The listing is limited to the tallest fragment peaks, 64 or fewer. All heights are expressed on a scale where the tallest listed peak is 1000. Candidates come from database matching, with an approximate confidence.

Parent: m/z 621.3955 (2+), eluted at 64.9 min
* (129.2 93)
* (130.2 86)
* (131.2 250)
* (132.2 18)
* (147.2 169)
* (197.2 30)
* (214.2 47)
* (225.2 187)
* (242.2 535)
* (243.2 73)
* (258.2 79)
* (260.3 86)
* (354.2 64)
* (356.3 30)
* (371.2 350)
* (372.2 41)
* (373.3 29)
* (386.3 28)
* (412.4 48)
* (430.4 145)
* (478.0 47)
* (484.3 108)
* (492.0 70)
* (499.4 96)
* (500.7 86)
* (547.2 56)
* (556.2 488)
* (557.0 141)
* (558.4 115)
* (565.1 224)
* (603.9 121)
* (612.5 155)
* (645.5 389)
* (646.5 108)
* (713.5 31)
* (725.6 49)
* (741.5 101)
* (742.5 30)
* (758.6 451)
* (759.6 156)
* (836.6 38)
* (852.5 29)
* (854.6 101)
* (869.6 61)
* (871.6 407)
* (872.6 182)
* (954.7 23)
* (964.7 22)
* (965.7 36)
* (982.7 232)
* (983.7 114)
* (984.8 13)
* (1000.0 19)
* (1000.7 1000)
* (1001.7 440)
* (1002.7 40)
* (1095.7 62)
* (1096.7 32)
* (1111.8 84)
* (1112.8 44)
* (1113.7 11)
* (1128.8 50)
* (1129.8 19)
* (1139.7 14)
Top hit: EKLLQEKLLK
Confidence: 0.60
Alternative assignments: ELKLQEKLLK (0.40)
Measured neutral mass: 1240.776 Da
What each peak is (top candidate): y1-H2O at 129.2, y1 at 147.2, y2-H2O at 242.2, b2 at 258.2, y2 at 260.3, b3-NH3 at 354.2, y3-NH3 at 356.3, b3 at 371.2, b3 13C at 372.2, b4 at 484.3, y9++ at 557.0, a6 at 713.5, b6 at 741.5, b6 13C at 742.5, y6 at 758.6, y6 13C at 759.6, b7-NH3 at 852.5, y7-NH3 at 854.6, b7 at 869.6, y7 at 871.6, y7 13C at 872.6, a8 at 954.7, b8-H2O at 964.7, b8-NH3 at 965.7, b8 at 982.7, b8 13C at 983.7, b9 at 1095.7, b9 13C at 1096.7

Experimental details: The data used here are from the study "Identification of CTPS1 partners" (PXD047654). Biological source: Homo sapiens. The study asks which proteins associate with the CTP synthetase CTPS1. GFP-tagged CTPS1 or GFP alone was stably expressed in CTPS1-knockout HEK293T cells and pulled down with anti-GFP beads for interactor identification by LC-MS/MS, with four independent samples per bait. Recorded for this sample: strain: HEK293T; material: cells; extract: GFP-Trap immunoprecipitate, on-bead tryptic digest. The sample was digested using trypsin. Acquisition: HCD on Orbitrap Fusion. MS2 resolution: low (0.5 m/z tolerance).